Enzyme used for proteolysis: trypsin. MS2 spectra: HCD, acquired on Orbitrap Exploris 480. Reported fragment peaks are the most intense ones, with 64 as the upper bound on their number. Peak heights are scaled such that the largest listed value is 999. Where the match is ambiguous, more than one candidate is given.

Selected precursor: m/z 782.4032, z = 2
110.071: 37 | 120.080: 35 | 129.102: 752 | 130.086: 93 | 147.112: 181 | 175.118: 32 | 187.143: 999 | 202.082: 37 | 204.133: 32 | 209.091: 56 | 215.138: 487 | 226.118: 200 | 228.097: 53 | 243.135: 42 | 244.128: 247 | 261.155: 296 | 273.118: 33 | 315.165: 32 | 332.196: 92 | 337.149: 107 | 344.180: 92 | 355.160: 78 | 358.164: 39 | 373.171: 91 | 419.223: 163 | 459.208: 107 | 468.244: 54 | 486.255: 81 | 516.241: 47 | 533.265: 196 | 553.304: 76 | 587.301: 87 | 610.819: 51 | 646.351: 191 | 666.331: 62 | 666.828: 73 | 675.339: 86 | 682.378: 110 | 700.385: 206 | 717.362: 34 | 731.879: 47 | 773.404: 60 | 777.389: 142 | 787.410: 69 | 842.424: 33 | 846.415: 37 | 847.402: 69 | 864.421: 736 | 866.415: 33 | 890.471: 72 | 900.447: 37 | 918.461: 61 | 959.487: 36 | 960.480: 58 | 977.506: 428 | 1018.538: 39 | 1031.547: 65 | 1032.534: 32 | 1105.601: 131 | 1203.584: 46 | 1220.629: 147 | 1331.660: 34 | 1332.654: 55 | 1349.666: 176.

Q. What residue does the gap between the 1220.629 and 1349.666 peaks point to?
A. With a residue mass of 129.043, glutamate (E) matches the gap of 129.037.

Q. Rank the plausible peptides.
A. TLEDKISMLNSANK
How sure: 0.99

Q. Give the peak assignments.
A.
129.102	y1-H2O
130.086	y1-NH3
147.112	y1
187.143	a2
202.082	int(NS)
215.138	b2
243.135	int(LE)
244.128	y2-NH3
261.155	y2
273.118	int(NSA)
315.165	y3-NH3
344.180	b3
355.160	int(EDK-H2O)
373.171	int(EDK)
419.223	y4
459.208	b4
486.255	int(LEDK)
516.241	y5-NH3
533.265	y5
553.304	y10++
587.301	b5
610.819	y11++
646.351	y6
666.331	y12-H2O++
666.828	y12-NH3++
675.339	y12++
682.378	b6-H2O
700.385	b6
731.879	y13++
773.404	parent-H2O++
777.389	y7
787.410	b7
846.415	y8-H2O
847.402	y8-NH3
864.421	y8
900.447	b8-H2O
918.461	b8
959.487	y9-H2O
960.480	y9-NH3
977.506	y9
1031.547	b9
1105.601	y10
1220.629	y11
1331.660	y12-H2O
1332.654	y12-NH3
1349.666	y12

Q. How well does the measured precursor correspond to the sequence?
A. Taking 782.4060 as the calculated m/z, the error equals -3.6 ppm.

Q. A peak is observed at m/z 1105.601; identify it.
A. m/z 1105.601 is identified as y10, representing the last 10 residues (KISMLNSANK), charge 1+.

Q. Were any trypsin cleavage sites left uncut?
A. 1, namely after K5.